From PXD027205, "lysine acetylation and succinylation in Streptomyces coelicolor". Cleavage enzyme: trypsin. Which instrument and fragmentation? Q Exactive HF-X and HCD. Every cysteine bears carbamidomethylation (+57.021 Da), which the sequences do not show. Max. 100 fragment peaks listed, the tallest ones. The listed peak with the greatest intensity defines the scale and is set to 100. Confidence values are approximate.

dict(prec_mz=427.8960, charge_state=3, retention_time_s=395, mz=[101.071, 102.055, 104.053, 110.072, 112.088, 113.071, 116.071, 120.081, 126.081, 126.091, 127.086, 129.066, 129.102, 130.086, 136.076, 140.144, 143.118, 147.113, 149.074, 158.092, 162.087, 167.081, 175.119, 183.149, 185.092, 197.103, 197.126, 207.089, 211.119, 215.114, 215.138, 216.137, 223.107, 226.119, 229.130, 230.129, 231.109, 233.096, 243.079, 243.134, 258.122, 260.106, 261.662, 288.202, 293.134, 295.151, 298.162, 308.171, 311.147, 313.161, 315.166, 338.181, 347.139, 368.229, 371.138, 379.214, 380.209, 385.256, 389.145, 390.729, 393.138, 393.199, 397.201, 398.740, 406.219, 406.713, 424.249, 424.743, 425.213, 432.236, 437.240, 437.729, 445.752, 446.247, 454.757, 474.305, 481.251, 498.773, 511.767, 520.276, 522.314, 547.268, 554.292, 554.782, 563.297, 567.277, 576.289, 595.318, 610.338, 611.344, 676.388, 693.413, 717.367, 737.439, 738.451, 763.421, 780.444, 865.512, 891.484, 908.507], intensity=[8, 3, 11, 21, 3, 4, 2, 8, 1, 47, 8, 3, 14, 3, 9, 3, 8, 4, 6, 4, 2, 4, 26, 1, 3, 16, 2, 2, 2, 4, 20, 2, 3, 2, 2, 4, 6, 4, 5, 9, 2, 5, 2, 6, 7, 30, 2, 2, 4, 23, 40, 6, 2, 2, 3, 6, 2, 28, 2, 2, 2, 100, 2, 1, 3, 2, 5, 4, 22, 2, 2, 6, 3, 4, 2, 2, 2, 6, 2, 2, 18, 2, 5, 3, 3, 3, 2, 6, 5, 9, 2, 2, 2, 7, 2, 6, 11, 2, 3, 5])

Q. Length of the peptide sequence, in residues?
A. The peptide has 10 residues.

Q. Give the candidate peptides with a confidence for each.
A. IEMQSK(carb)HPIR - 90%

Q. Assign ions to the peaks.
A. y1 175.119 | y2 288.202 | y3 385.256 | y4 522.314 | y4²⁺ 261.662 | y5 693.413 | y6 780.444 | y6²⁺ 390.729 | y7 908.507 | y7²⁺ 454.757 | y8²⁺ 520.276 | b2 243.134 | y1-NH3 158.092 | y3-NH3 368.229 | y5-NH3 676.388 | y6-NH3 763.421 | y7-NH3 891.484 | y7-H2O²⁺ 445.752 | y7-NH3²⁺ 446.247 | y8-NH3²⁺ 511.767 | y9-NH3²⁺ 576.289 | a2 215.138 | internal-MQS 347.139 | internal-K(carb)HP 406.219 | immonium Q 101.071 | immonium E 102.055 | immonium M 104.053 | immonium H 110.072 | immonium R-NH3 112.088